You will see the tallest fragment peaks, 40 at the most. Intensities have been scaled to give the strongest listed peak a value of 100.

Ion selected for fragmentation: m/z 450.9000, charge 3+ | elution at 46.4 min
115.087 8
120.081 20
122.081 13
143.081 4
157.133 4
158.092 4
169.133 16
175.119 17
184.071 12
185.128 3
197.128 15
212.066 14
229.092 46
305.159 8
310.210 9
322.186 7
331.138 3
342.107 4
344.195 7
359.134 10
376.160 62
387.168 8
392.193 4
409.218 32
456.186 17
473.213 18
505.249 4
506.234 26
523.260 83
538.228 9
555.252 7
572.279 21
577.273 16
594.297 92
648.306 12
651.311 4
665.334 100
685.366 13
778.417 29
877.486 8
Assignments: 175.12 -> y1; 322.19 -> y2; 409.22 -> y3; 523.26 -> y4; 594.30 -> y5; 665.33 -> y6; 778.42 -> y7; 877.49 -> y8; 229.09 -> b2; 376.16 -> b3; 473.21 -> b4; 572.28 -> b5; 685.37 -> b6; 158.09 -> y1-NH3; 305.16 -> y2-NH3; 392.19 -> y3-NH3; 505.25 -> y4-H2O; 506.23 -> y4-NH3; 577.27 -> y5-NH3; 648.31 -> y6-NH3; 212.07 -> b2-NH3; 359.13 -> b3-NH3; 456.19 -> b4-NH3; 555.25 -> b5-NH3; 115.09 -> int AA-CO; 143.08 -> int AA; 157.13 -> int LA-CO; 169.13 -> int PV-CO; 185.13 -> int LA; 197.13 -> int PV; 310.21 -> int PVL; 344.20 -> int FPV; 120.08 -> immonium F
Top hit: NNFPVLAANSFR selected as M+1 (fairly confident, 90%)
Calculated mass: 1348.6888 Da; Backbone bonds with an ion: 10 of 11; Source protein: Chondroadherin (CHAD, O15335); Protein positions: 61-72; Order taken from the database: none

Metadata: Species of origin: Homo sapiens. The peptides result from digestion with trypsin. MS/MS fragmentation: HCD.